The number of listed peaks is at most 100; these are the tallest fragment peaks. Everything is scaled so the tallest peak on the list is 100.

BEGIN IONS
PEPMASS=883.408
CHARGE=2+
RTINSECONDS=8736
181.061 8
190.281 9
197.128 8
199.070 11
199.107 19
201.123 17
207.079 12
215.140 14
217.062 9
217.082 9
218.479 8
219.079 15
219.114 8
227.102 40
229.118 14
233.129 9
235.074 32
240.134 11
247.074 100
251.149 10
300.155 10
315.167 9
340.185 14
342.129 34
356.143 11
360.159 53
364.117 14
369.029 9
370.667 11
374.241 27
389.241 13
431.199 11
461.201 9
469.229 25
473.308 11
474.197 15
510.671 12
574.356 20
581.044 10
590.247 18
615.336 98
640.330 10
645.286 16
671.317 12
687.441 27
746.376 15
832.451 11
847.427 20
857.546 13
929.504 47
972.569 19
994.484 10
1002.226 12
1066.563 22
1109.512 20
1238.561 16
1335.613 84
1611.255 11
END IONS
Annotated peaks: a(2)+ at 219.079, b(2)+ at 247.074, int DIA at 300.155, int PEL at 340.185, int PED at 342.129, b(3)+ at 360.159, y(3)+ at 389.241, b(4)+ at 431.199, int PELE at 469.229, int PEDFT at 590.247, y(5)+ at 615.336, y(6)+ at 746.376, y(7)+ at 847.427, y(8)+ at 994.484, y(9)+ at 1109.512, y(10)+ at 1238.561, y(11)+ at 1335.613
Possible peptides:
- MDIAPEDFTMPELEK [secure, 99%]
Elemental formula: C77H120N16O27S2; Bond coverage: 10 of 14; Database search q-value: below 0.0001; Protein match: GTPase Obg (obg, Q8KAF0); Location: 282-296; Organism: Chlorobaculum tepidum; Precursor neutral mass: 1764.801 Da

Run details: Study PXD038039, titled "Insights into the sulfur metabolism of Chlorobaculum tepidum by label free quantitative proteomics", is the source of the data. The biological material was derived from Chlorobaculum tepidum TLS. Conditions of this sample: material: whole cell lysate; time: 20 hours post incubation. The proteins underwent trypsin digestion. Method used for fragmentation: HCD.